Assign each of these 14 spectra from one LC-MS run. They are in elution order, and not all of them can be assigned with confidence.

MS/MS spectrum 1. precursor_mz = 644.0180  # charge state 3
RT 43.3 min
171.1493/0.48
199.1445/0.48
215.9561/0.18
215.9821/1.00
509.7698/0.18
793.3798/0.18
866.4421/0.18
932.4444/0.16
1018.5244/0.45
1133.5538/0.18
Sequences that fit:
  VVVSAVGGKDPKDDFAAVR [60%]
Observed mass: 1929.032 Da
Assignments: 171.1493 a(2) | 199.1445 b(2) | 1018.5244 y(9) | 866.4421 y(17)++ | 509.7698 y(9)++ | 1133.5538 y(10) | 793.3798 y(7)

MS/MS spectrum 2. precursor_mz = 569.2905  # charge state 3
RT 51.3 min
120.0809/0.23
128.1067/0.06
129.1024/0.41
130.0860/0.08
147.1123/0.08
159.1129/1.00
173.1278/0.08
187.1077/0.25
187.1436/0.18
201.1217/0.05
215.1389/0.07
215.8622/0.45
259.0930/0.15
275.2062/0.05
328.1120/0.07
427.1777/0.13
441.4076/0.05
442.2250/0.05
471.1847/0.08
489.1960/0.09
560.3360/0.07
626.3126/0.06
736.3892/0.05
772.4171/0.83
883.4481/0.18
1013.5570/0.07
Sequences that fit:
  SVEEFTLQPDDVAKK [90%]
Mods: none | Organism: Streptococcus mutans | Observed mass: 1704.850 Da | Residues whose order the peaks leave open: S1-V2, E3-T6, L7-Q8, P9-D10, D11-A13
Assignments: 159.1129 a(2) | 772.4171 y(7) | 129.1024 y(1)-H2O | 187.1077 b(2) | 120.0809 immonium F | 883.4481 y(8)-NH3 | 187.1436 TL-CO internal | 259.0930 EE internal | 427.1777 b(4)-H2O | 130.0860 y(1)-NH3 | 147.1123 y(1) | 215.1389 TL internal | 328.1120 PDD internal | 560.3360 y(5) | 1013.5570 y(9) | 626.3126 PDDVAK internal | 442.2250 y(8)-NH3++ | 275.2062 y(2)

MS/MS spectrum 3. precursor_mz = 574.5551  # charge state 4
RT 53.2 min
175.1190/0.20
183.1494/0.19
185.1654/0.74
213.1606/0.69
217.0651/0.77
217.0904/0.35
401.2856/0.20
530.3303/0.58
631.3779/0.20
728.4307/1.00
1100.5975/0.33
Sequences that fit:
  IVVMDKGHM(ox)VQQANPTELLR [50%]
  IVVM(ox)DKGHMVQQANPTELLR [40%]
Organism: Streptococcus mutans | Observed mass: 2294.191 Da
Assignments (best match): 728.4307 y(6) | 185.1654 a(2) | 213.1606 b(2) | 530.3303 y(4) | 631.3779 y(5) | 401.2856 y(3) | 175.1190 y(1)

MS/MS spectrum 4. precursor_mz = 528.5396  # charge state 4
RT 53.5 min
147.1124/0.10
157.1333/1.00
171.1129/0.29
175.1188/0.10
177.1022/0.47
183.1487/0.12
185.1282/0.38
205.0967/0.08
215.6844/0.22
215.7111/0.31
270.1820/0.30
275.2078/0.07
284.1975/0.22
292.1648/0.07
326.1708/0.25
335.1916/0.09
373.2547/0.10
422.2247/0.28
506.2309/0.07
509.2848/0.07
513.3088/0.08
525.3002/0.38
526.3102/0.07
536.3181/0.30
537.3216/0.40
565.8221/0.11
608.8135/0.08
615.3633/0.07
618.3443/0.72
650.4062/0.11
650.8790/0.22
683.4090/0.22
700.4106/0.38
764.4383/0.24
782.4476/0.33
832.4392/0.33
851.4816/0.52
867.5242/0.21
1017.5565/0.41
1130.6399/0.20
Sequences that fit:
  FDKDSGLKPIDIGSISYKK [90%]
Mods: none | Organism: Streptococcus mutans | Observed mass: 2110.129 Da | Residues whose order the peaks leave open: F1-D4, S5-D11, G13-I15, S16-Y17
Assignments: 525.3002 y(4) | 782.4476 y(7) | 764.4383 y(7)-H2O | 147.1124 y(1) | 608.8135 b(11)++ | 275.2078 y(2) | 506.2309 b(4)
Likely also present: AIVAVLGKDVPVSSTK, 3+, precursor 528.65. Ions: 185.1282 b(2) | 284.1975 b(3) | 335.1916 y(3) | 422.2247 y(4) | 618.3443 y(6) | 832.4392 y(8) | 867.5242 b(9) | 1017.5565 y(10) | 1130.6399 y(11)

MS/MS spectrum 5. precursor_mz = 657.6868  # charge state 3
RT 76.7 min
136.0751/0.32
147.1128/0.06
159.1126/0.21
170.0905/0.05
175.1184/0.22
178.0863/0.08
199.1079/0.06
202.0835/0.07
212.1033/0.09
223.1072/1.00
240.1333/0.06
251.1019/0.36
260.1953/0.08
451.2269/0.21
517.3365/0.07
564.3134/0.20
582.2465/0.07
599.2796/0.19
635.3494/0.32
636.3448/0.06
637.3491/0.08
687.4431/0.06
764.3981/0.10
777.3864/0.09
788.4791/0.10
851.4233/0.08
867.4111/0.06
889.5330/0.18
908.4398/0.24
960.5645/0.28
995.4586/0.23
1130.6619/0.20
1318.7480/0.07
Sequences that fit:
  SYLGTMSTGLATTGIKELK [99%]
Mods: none | Organism: Streptococcus mutans | Observed mass: 1970.039 Da | Residues whose order the peaks leave open: S1-Y2, L3-M6, S7-T8, G9-L10, G14-I15, K16-E17
Assignments: 223.1072 a(2) | 251.1019 b(2) | 136.0751 immonium Y | 960.5645 y(9) | 1130.6619 y(11) | 889.5330 y(8) | 788.4791 y(7) | 260.1953 y(2) | 517.3365 y(4) | 1318.7480 y(13) | 147.1128 y(1) | 687.4431 y(6)

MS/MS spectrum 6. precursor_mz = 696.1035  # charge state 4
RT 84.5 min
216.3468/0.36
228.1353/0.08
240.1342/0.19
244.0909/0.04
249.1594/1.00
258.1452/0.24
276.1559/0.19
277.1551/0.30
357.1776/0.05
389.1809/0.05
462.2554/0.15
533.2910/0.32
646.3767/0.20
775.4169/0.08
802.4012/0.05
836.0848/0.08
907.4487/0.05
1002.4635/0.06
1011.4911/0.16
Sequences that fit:
  YILNEKEELNVRDFNEEIASVEK [90%]
Mods: none | Organism: Streptococcus mutans | Observed mass: 2780.385 Da | Residues whose order the peaks leave open: Y1-I2, L3-E16, S20-V21, E22-K23
Assignments: 249.1594 a(2) | 533.2910 y(5) | 277.1551 b(2) | 258.1452 y(2)-H2O | 646.3767 y(6) | 276.1559 y(2) | 462.2554 y(4) | 836.0848 b(21)+++ | 775.4169 y(7) | 228.1353 LN internal | 1002.4635 b(8)-NH3 | 357.1776 LNE internal | 244.0909 NE internal

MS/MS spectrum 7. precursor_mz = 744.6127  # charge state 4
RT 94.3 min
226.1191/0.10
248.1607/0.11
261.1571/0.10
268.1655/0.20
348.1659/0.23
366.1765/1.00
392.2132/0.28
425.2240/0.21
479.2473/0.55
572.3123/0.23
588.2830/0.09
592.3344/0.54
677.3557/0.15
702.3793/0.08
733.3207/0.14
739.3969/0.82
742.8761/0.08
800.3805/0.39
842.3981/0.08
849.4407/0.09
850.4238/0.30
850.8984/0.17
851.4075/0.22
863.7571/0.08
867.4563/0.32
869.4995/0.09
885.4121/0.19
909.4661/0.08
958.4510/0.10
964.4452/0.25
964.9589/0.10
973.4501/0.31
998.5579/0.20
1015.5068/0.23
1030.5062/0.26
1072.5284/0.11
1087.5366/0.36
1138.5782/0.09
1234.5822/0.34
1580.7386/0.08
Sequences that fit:
  DIHPEYRPVVFMDTSTGYQFLSGSTK [99%]
Mods: none | Organism: Streptococcus mutans | Observed mass: 2974.422 Da | Residues whose order the peaks leave open: D1-H3, P4-V10, S15-T16, G23-S24, T25-K26
Assignments: 366.1765 b(3) | 739.3969 y(7) | 479.2473 y(5) | 592.3344 y(6) | 800.3805 b(13)++ | 1087.5366 y(10) | 867.4563 y(8) | 973.4501 b(17)++ | 850.4238 y(8)-NH3 | 392.2132 y(4) | 1030.5062 y(9) | 964.4452 b(17)-H2O++ | 348.1659 b(3)-H2O | 851.4075 b(14)++ 13C | 425.2240 y(8)-H2O++ | 885.4121 y(16)++ | 850.8984 b(14)++ | 677.3557 b(11)++ | 248.1607 y(2) | 964.9589 b(17)-NH3++ | 261.1571 FL internal | 849.4407 y(8)-H2O | 742.8761 b(12)++ | 842.3981 b(14)-NH3++

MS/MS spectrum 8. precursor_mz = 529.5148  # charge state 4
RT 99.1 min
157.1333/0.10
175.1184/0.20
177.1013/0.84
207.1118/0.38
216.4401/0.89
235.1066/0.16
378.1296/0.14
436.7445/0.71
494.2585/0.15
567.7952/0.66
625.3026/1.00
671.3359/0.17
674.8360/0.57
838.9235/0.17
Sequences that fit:
  GFSFTNLVDFDALYGHRR [90%]
Mods: none | Organism: Streptococcus mutans | Observed mass: 2114.030 Da | Residues whose order the peaks leave open: G1-F4, T5-L7, A12-R17
Assignments: 625.3026 y(10)++ | 177.1013 a(2) | 436.7445 y(7)++ | 567.7952 y(9)++ | 674.8360 y(11)++ | 207.1118 FS-CO internal | 175.1184 y(1) | 671.3359 y(5)-NH3 | 838.9235 y(14)++ | 235.1066 FS internal | 494.2585 y(8)++ | 378.1296 DFD internal

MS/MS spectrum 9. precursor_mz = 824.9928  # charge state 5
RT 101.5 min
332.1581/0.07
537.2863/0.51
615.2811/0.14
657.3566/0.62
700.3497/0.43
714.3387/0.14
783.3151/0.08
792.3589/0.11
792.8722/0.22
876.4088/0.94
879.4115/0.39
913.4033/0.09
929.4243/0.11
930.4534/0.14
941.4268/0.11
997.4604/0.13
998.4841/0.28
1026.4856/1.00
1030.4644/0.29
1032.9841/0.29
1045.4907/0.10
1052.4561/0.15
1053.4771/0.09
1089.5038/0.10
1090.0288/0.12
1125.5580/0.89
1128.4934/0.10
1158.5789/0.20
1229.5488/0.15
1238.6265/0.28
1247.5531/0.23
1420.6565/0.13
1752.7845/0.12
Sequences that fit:
  IDVLHDDAFVISEEDGSTIALEPAYFDKTNDYPAGHR [90%]
Mods: none | Organism: Streptococcus mutans | Observed mass: 4119.928 Da | Residues whose order the peaks leave open: I1-A8, S12-I19, L21-E22, P23-A24, F26-D27, N30-D31, P33-R37
Assignments: 1026.4856 b(9) | 876.4088 y(15)++ | 1125.5580 b(10) | 537.2863 y(5) | 700.3497 y(6) | 879.4115 b(8) | 1032.9841 y(18)++ | 1030.4644 y(9) | 1238.6265 b(11) | 998.4841 a(9) | 1158.5789 y(10) | 1420.6565 y(12) | 997.4604 y(17)++ | 929.4243 y(8) | 792.3589 y(13)++ | 332.1581 PAY internal

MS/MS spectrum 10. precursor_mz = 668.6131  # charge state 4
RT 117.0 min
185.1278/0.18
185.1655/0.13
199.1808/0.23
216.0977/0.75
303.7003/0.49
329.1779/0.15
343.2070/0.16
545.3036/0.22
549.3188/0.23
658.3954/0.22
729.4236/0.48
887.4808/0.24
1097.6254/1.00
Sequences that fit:
  TNLIEELKNLDQYPLNDLLEKR [60%]
Observed mass: 2670.423 Da
Assignments: 1097.6254 y(9) | 216.0977 b(2) | 887.4808 y(7) | 549.3188 y(9)++ | 329.1779 b(3)

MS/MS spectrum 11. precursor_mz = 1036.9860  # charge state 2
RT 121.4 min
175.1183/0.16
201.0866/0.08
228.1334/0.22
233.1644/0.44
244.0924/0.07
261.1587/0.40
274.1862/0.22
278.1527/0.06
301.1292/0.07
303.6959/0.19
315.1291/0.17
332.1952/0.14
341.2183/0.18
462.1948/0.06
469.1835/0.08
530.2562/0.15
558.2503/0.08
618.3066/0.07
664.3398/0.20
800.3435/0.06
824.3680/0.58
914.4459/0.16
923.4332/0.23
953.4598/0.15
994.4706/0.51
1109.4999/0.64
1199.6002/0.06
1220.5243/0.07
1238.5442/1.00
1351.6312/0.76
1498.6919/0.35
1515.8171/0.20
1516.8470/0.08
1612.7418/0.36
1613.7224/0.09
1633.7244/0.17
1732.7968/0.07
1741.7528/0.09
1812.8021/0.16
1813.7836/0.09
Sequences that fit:
  FIAENFLEDAVC(cam)FNEVR [99%]
Mods: carbamidomethylation on C12 | Organism: Streptococcus mutans | Observed mass: 2071.957 Da | Residues whose order the peaks leave open: F1-I2, F13-E15
Assignments: 1238.5442 y(10) | 1351.6312 y(11) | 1109.4999 y(9) | 824.3680 y(6) | 994.4706 y(8) | 233.1644 a(2) | 261.1587 b(2) | 1612.7418 y(13) | 1498.6919 y(12) | 923.4332 y(7) | 274.1862 y(2) | 664.3398 y(5) | 315.1291 AEN internal | 175.1183 y(1) | 1812.8021 y(15) | 332.1952 b(3) | 558.2503 b(5)-NH3 | 201.0866 AE internal | 244.0924 EN internal | 1220.5243 y(10)-H2O | 462.1948 AENF internal

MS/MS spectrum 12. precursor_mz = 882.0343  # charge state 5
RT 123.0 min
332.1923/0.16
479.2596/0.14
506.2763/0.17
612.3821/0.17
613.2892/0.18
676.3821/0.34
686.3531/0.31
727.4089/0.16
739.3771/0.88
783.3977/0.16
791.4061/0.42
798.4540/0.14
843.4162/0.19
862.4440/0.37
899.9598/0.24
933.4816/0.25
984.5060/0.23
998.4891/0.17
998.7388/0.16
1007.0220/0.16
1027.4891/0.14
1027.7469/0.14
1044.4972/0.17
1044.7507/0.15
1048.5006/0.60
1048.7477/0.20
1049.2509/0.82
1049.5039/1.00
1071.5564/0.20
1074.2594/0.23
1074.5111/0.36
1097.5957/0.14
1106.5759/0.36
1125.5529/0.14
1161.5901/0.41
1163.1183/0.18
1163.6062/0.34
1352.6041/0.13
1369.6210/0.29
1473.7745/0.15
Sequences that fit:
  LTSDAQTGHQMTYQEFDKIAQTLIAQDERYAIPYFNAK [60%]
Observed mass: 4405.135 Da
Assignments: 739.3771 y(6) | 1106.5759 y(19)++ | 686.3531 y(11)++ | 899.9598 y(15)++ | 843.4162 y(14)++ | 1163.1183 y(20)++ | 332.1923 y(3) | 1007.0220 y(17)++ | 479.2596 y(4)
Likely also present: IENQQGIDNIDEIIDAADGIM(ox)IAR, 3+, precursor 881.77. Ions: 506.2763 y(4) | 613.2892 b(5) | 676.3821 y(6) | 783.3977 b(7) | 791.4061 y(7) | 862.4440 y(8) | 933.4816 y(9) | 1048.5006 y(10) | 1125.5529 b(10) | 1161.5901 y(11) | 1369.6210 b(12)

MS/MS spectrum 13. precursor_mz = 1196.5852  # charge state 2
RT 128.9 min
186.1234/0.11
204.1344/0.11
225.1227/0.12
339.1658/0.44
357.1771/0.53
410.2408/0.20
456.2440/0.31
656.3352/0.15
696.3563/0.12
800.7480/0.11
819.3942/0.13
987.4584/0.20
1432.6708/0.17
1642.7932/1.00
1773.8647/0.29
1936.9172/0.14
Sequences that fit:
  ELNVYMPITC(cam)AIYQSIYEGK [90%]
Mods: carbamidomethylation on C10 | Organism: Streptococcus mutans | Observed mass: 2391.156 Da | Residues whose order the peaks leave open: E1-N3, M6-I8, T9-Q14, S15-E18, G19-K20
Assignments: 357.1771 b(3) | 339.1658 b(3)-H2O | 456.2440 b(4) | 1773.8647 y(15) | 1432.6708 y(12) | 1936.9172 y(16) | 696.3563 y(6) | 225.1227 b(2)-H2O | 186.1234 y(2)-H2O | 204.1344 y(2)

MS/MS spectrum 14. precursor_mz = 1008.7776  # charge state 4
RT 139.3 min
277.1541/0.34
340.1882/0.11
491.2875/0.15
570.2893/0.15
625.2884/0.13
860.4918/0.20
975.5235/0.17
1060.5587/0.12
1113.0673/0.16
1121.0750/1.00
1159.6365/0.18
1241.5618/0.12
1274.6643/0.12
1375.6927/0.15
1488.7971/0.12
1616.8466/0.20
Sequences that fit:
  YLLTPEIFTILETQEPGAGNEVQLTDAIDTLNKTQR [90%]
Mods: none | Organism: Streptococcus mutans | Observed mass: 4031.081 Da | Residues whose order the peaks leave open: Y1-L2, L3-T4, P5-E15, P16-V22, L24-T25, A27-I28, T30-R36
Assignments: 1121.0750 y(21)++ | 277.1541 b(2) | 860.4918 y(7) | 1616.8466 y(14) | 1159.6365 y(10) | 975.5235 y(8) | 491.2875 b(4) | 1488.7971 y(13) | 1060.5587 b(9)-H2O | 1274.6643 y(11) | 340.1882 PEI internal

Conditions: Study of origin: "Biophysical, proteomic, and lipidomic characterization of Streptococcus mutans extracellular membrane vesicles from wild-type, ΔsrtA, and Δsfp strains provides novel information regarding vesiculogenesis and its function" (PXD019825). The analysed material came from Streptococcus mutans serotype C. Sample details: material: cytoplasmic membrane; medium: Terleckyj defined medium; genotype: sfp deletion. Enzyme used for proteolysis: trypsin. Source instrument: Q Exactive HF.